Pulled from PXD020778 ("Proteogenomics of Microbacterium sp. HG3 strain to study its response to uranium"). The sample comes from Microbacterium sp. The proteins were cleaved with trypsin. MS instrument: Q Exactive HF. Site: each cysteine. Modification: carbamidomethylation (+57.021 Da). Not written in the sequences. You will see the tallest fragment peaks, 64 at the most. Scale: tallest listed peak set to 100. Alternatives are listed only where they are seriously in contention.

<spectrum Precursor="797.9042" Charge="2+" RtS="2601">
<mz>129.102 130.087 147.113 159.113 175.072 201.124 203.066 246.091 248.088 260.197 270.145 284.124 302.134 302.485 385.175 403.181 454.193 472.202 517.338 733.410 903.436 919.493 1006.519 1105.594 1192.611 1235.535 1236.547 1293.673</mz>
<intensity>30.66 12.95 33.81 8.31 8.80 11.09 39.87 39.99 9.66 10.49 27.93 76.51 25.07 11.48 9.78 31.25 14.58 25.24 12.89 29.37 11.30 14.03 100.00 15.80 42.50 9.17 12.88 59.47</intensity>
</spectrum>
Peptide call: DSVTSVSWTDKELK
Chance of being right: 0.99
Modified residues: none | Neutral mass: 1593.794 Da | Order not shown by the fragments: D1-S2, T9-D10, K11-E12
Interpreted peaks: 1006.519 y8, 284.124 b3-H2O, 1293.673 y11, 1192.611 y10, 203.066 b2, 147.113 y1, 403.181 b4, 129.102 y1-H2O, 733.410 y6, 472.202 b5-H2O, 302.134 b3, 1105.594 y9, 919.493 y7, 130.087 y1-NH3, 517.338 y4, 201.124 internal VT, 260.197 y2, 385.175 b4-H2O, 175.072 a2